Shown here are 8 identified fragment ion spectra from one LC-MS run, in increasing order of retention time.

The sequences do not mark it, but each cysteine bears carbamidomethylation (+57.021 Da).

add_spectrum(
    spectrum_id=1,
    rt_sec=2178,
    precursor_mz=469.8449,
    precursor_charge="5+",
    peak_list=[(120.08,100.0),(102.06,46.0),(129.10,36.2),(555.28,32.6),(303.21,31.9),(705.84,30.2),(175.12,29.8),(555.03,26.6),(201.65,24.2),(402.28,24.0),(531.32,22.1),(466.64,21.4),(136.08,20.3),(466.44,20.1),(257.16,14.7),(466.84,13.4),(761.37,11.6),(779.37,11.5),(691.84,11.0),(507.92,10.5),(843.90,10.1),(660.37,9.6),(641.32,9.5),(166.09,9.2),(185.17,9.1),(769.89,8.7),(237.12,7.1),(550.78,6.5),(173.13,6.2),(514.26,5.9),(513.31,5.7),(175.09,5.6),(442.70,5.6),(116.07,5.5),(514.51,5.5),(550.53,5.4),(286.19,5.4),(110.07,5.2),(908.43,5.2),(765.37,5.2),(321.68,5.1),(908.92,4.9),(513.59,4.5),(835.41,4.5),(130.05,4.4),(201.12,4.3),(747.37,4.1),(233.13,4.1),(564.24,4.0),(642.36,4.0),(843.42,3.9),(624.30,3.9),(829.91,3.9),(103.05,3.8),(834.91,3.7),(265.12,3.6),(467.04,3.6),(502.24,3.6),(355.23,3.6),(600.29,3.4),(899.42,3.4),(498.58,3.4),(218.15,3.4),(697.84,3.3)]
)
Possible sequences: {"KYERDFVSRVEEFEEVKR": "good, 90%"}
Molecular formula: C104H161N29O33 | Precursor error: +3.0 ppm | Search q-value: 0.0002 | Stretches of unproven order: K1-E12
Matched peaks:
* 175.12 = y1
* 303.21 = y2
* 402.28 = y3
* 201.65 = y3++
* 531.32 = y4
* 660.37 = y5
* 769.89 = b12++
* 513.59 = b12+++
* 843.42 = b13++
* 286.19 = y2-NH3
* 513.31 = y4-H2O
* 257.16 = y4-H2O++
* 642.36 = y5-H2O
* 321.68 = y5-H2O++
* 761.37 = b12-NH3++
* 834.91 = b13-NH3++
* 899.42 = b14-NH3++
* 466.44 = prec-NH3^5
* 514.26 = internal RVEE
* 564.24 = internal YERD
* 102.06 = imm(E)
* 120.08 = imm(F)
* 136.08 = imm(Y)
* 466.64 = prec-NH3^5 M+1
* 466.84 = prec-NH3^5 M+2
* 467.04 = prec-NH3^5 M+3
* 835.41 = b13-NH3++ M+1

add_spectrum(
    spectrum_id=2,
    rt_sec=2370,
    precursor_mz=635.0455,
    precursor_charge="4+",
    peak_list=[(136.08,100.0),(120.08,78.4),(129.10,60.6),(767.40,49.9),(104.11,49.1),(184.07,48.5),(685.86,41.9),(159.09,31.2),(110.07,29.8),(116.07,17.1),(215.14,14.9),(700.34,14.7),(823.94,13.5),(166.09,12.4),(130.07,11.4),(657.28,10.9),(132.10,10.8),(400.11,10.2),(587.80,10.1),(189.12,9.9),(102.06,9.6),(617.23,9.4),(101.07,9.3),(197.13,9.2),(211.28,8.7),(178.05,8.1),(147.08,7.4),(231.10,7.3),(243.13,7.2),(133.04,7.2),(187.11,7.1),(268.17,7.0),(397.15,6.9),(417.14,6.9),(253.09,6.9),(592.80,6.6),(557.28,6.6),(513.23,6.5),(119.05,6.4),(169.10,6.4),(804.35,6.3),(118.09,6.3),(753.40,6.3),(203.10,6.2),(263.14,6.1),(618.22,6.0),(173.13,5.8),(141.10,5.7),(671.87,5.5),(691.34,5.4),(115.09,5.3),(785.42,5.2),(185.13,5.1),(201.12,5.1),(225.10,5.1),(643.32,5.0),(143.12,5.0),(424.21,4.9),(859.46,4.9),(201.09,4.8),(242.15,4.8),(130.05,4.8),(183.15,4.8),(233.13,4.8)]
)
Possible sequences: {"KWETFVGHQATNYGNFGSHDEL": "good, 90%"}
Molecular formula: C114H157N31O36 | Precursor error: +4.8 ppm | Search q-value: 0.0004 | Stretches of unproven order: K1-Q9, Y13-N15, G17-S18, H19-E21
Matched peaks:
* 132.10 = y1
* 513.23 = y4
* 657.28 = y6
* 804.35 = y7
* 557.28 = b9++
* 592.80 = b10++
* 643.32 = b11++
* 700.34 = b12++
* 243.13 = y2-H2O
* 691.34 = b12-H2O++
* 397.15 = internal GSHD
* 101.07 = imm(Q)
* 102.06 = imm(E)
* 110.07 = imm(H)
* 120.08 = imm(F)
* 136.08 = imm(Y)
* 159.09 = imm(W)

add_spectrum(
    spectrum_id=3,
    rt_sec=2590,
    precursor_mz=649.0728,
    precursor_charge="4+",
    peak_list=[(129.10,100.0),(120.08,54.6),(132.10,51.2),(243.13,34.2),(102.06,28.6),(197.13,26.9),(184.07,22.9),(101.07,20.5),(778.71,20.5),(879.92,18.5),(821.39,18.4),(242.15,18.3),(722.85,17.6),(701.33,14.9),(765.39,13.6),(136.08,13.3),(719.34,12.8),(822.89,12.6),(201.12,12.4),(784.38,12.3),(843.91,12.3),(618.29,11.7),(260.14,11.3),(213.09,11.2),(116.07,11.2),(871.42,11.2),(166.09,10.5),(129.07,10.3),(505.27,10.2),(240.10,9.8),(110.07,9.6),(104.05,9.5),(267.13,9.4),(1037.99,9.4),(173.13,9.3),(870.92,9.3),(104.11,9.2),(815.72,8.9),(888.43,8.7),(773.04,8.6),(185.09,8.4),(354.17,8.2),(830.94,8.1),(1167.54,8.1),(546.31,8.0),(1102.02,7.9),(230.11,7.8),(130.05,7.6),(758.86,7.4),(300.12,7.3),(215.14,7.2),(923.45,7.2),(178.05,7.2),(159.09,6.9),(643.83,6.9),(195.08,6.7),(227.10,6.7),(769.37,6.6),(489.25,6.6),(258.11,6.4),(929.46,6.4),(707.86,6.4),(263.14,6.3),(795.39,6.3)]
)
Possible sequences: {"KMTQETVDDLERVKRDMEEQI": "good, 90%"}
Molecular formula: C106H181N31O40S2 | Precursor error: +3.8 ppm | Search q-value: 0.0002 | Stretches of unproven order: K1-M2, T3-Q4, D8-E19
Matched peaks:
* 132.10 = y1
* 888.43 = y14++
* 260.14 = b2
* 489.25 = b4
* 618.29 = b5
* 719.34 = b6
* 778.71 = b19+++
* 821.39 = b20+++
* 242.15 = y2-H2O
* 243.13 = y2-NH3
* 643.83 = y10-NH3++
* 707.86 = y11-H2O++
* 879.92 = y14-NH3++
* 929.46 = y15-NH3++
* 701.33 = b6-H2O
* 101.07 = imm(Q)
* 102.06 = imm(E)
* 104.05 = imm(M)

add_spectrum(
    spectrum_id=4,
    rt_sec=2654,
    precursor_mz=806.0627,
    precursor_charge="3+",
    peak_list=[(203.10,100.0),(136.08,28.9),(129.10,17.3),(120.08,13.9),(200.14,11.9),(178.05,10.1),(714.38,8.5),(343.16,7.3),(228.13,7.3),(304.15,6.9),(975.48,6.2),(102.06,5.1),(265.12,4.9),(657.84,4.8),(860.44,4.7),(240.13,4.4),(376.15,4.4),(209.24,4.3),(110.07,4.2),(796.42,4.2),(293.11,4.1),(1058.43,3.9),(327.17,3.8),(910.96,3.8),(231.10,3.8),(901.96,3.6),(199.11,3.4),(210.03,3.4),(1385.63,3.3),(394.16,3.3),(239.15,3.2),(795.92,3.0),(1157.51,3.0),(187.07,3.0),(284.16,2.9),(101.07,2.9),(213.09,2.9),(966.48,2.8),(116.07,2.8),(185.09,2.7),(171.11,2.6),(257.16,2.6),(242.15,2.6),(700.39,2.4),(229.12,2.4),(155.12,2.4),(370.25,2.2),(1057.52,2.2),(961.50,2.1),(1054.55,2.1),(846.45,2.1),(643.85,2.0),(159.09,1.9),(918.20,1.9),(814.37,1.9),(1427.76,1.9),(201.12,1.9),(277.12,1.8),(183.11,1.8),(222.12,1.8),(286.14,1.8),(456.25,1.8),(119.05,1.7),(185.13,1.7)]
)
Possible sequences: {"KQICGGTWRNLIYETEYTPS": "firm, 99%"}
Molecular formula: C107H162N28O34S | Precursor error: +5.5 ppm | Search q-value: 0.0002 | Stretches of unproven order: K1-Q2, C4-L11, P19-S20
Matched peaks:
* 203.10 = y2
* 304.15 = y3
* 257.16 = b2
* 370.25 = b3
* 657.84 = b11++
* 1427.76 = b12
* 714.38 = b12++
* 795.92 = b13++
* 860.44 = b14++
* 910.96 = b15++
* 975.48 = b16++
* 185.09 = y2-H2O
* 286.14 = y3-H2O
* 239.15 = b2-H2O
* 240.13 = b2-NH3
* 901.96 = b15-H2O++
* 966.48 = b16-H2O++
* 171.11 = internal TP-CO
* 199.11 = internal TP
* 200.14 = internal NL-CO
* 213.09 = internal ET-H2O
* 228.13 = internal NL
* 231.10 = internal ET
* 242.15 = internal QI
* 265.12 = internal YT
* 293.11 = internal YE
* 376.15 = internal YET-H2O
* 394.16 = internal YET
* 101.07 = imm(Q)
* 102.06 = imm(E)
* 136.08 = imm(Y)
* 159.09 = imm(W)
* 796.42 = b13++ M+1

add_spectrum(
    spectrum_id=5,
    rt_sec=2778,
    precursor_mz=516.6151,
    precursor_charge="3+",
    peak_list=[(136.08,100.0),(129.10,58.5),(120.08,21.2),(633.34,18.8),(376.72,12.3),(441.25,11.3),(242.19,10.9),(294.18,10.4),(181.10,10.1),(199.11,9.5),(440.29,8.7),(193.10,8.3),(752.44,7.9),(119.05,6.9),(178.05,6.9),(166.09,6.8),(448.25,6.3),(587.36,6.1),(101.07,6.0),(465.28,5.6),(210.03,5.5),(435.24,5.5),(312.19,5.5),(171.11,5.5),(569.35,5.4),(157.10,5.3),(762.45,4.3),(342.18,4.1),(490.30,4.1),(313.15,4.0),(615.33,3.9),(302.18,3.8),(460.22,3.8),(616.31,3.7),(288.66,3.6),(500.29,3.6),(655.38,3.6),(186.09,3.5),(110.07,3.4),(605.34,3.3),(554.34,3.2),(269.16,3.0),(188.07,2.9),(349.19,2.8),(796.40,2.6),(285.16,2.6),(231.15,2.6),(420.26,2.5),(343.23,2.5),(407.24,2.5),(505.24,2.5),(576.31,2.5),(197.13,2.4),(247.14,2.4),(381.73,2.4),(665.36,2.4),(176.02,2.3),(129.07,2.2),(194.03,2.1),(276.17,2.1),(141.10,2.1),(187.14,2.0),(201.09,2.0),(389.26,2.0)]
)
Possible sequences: {"KYGVQGYPTIKFF": "firm, 99%"}
Molecular formula: C77H110N16O18 | Precursor error: +3.3 ppm | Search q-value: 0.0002 | Stretches of unproven order: K1-G3
Matched peaks:
* 166.09 = y1
* 313.15 = y2
* 441.25 = y3
* 554.34 = y4
* 655.38 = y5
* 752.44 = y6
* 376.72 = y6++
* 349.19 = b3
* 448.25 = b4
* 576.31 = b5
* 288.66 = b5++
* 633.34 = b6
* 796.40 = b7
* 615.33 = b6-H2O
* 616.31 = b6-NH3
* 420.26 = a4
* 605.34 = a6
* 129.10 = internal GV-CO
* 157.10 = internal GV
* 171.11 = internal PT-CO
* 181.10 = internal PT-H2O
* 186.09 = internal QG
* 199.11 = internal PT
* 242.19 = internal IK
* 276.17 = internal KF
* 285.16 = internal GVQ
* 294.18 = internal PTI-H2O
* 312.19 = internal PTI
* 342.18 = internal GVQG
* 343.23 = internal TIK
* 389.26 = internal IKF
* 440.29 = internal PTIK
* 490.30 = internal TIKF
* 587.36 = internal PTIKF
* 101.07 = imm(Q)
* 120.08 = imm(F)
* 136.08 = imm(Y)

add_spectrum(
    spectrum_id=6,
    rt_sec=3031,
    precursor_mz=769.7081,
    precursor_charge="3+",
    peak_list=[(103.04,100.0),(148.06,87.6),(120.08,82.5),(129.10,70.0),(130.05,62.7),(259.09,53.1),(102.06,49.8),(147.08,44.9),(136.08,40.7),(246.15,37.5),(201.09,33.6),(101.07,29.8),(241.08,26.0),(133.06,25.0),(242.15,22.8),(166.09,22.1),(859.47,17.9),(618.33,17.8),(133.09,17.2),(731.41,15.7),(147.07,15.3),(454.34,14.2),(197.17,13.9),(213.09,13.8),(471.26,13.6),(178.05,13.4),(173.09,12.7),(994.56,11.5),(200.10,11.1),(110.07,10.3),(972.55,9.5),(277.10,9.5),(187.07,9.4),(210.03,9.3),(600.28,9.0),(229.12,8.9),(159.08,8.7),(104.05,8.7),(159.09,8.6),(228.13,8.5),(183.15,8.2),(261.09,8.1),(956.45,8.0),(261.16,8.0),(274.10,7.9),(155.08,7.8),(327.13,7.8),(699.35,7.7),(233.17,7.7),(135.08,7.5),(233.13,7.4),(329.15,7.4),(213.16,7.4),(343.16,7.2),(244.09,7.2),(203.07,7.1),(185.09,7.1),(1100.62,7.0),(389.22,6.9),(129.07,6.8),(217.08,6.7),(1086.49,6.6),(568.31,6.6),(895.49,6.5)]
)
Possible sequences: {"KNDIFLQLQAEQDTLSDAEE": "good, 90%"}
Molecular formula: C98H155N25O39 | Precursor error: +4.8 ppm | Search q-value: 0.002 | Stretches of unproven order: K1-I4, A10-A18
Matched peaks:
* 148.06 = y1
* 277.10 = y2
* 471.26 = b4
* 618.33 = b5
* 731.41 = b6
* 859.47 = b7
* 972.55 = b8
* 1100.62 = b9
* 130.05 = y1-H2O
* 259.09 = y2-H2O
* 274.10 = internal SDA
* 329.15 = internal QAE
* 343.16 = internal NDI
* 389.22 = internal FLQ
* 101.07 = imm(Q)
* 102.06 = imm(E)
* 120.08 = imm(F)

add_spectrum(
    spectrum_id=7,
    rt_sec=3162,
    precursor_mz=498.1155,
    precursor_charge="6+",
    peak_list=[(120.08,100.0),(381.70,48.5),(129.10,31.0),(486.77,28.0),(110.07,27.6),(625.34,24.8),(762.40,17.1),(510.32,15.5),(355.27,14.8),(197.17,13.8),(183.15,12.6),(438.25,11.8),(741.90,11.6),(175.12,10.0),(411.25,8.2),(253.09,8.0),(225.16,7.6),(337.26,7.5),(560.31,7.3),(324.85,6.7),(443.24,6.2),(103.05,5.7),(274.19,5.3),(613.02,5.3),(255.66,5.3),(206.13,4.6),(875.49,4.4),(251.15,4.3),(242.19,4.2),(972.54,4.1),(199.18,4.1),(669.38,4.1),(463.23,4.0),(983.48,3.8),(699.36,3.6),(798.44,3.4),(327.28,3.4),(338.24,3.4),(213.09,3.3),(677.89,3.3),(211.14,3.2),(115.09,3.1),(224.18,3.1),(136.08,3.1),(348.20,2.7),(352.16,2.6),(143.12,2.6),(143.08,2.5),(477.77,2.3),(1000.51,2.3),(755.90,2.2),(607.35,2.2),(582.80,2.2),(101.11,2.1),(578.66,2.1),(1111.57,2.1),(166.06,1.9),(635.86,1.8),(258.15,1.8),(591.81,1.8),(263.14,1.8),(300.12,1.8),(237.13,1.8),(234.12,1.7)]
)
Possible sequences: {"KLIPDSIGRDIEKAASGIFPLHDVHVR": "good, 90%"}
Molecular formula: C134H219N39O38 | Precursor error: +3.0 ppm | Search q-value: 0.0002 | Stretches of unproven order: K1-L2, P4-E12, K13-I18
Matched peaks:
* 175.12 = y1
* 274.19 = y2
* 411.25 = y3
* 206.13 = y3++
* 510.32 = y4
* 255.66 = y4++
* 625.34 = y5
* 762.40 = y6
* 381.70 = y6++
* 875.49 = y7
* 438.25 = y7++
* 972.54 = y8
* 486.77 = y8++
* 324.85 = y8+++
* 560.31 = y9++
* 242.19 = b2
* 355.27 = b3
* 669.38 = b12++
* 477.77 = y8-H2O++
* 224.18 = b2-H2O
* 225.16 = b2-NH3
* 337.26 = b3-H2O
* 338.24 = b3-NH3
* 101.11 = a1
* 327.28 = a3
* 115.09 = internal AA-CO
* 143.08 = internal AA
* 183.15 = internal IP-CO
* 211.14 = internal IP
* 213.09 = internal PD
* 237.13 = internal VH
* 251.15 = internal LH
* 253.09 = internal HD
* 258.15 = internal EK
* 300.12 = internal PDS
* 348.20 = internal PLH
* 352.16 = internal HDV
* 463.23 = internal PLHD
* 699.36 = internal PLHDVH
* 110.07 = imm(H)
* 120.08 = imm(F)

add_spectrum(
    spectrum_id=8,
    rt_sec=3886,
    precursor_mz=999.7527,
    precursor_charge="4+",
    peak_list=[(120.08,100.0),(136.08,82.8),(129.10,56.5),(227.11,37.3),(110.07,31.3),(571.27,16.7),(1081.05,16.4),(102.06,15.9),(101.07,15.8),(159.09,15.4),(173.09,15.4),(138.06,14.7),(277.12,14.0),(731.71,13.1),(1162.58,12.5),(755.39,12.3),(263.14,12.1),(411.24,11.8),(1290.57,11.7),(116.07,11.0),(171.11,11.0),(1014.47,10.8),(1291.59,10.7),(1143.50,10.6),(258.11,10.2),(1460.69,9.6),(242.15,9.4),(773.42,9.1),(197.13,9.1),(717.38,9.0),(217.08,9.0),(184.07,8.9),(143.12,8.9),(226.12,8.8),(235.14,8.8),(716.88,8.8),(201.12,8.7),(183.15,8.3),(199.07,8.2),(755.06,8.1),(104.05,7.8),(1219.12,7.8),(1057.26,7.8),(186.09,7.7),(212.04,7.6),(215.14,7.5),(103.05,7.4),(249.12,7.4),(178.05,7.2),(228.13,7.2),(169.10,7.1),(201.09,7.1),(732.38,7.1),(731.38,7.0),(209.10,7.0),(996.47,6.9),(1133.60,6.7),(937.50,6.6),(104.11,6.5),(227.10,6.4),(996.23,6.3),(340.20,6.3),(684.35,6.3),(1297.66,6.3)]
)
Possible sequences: {"KTDLRFQSSAVQALQEASEAYLVGLFEDTNLCAIHA": "good, 90%"}
Molecular formula: C175H275N47O58S | Precursor error: +2.1 ppm | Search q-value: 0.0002 | Stretches of unproven order: K1-D3, L4-A13, Q15-A20, G24-L25, D28-N30, H35-A36
Matched peaks:
* 227.11 = y2
* 340.20 = y3
* 411.24 = y4
* 571.27 = y5
* 684.35 = y6
* 1014.47 = y9
* 1143.50 = y10
* 1290.57 = y11
* 1460.69 = y13
* 173.09 = b3++
* 716.88 = b13++
* 773.42 = b14++
* 1081.05 = b20++
* 1162.58 = b21++
* 1219.12 = b22++
* 209.10 = y2-H2O
* 143.12 = internal AV-CO
* 171.11 = internal AV
* 199.07 = internal TD-H2O
* 201.09 = internal EA
* 217.08 = internal TD
* 228.13 = internal VQ
* 242.15 = internal LQ
* 249.12 = internal FE-CO
* 258.11 = internal QE
* 277.12 = internal FE
* 101.07 = imm(Q)
* 102.06 = imm(E)
* 110.07 = imm(H)
* 120.08 = imm(F)
* 136.08 = imm(Y)
* 717.38 = b13++ M+1

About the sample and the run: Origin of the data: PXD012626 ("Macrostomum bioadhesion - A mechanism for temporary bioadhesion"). The sample under study is from Macrostomum lignano. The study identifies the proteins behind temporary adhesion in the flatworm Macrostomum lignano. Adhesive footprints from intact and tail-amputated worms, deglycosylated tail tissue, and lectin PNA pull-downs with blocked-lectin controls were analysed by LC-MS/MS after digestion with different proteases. Recorded for this sample: strain: DV1; material: tail tissue; extract: deglycosylated. For digestion, Lys-N was used. The spectra come from Q Exactive, and fragmentation was by HCD.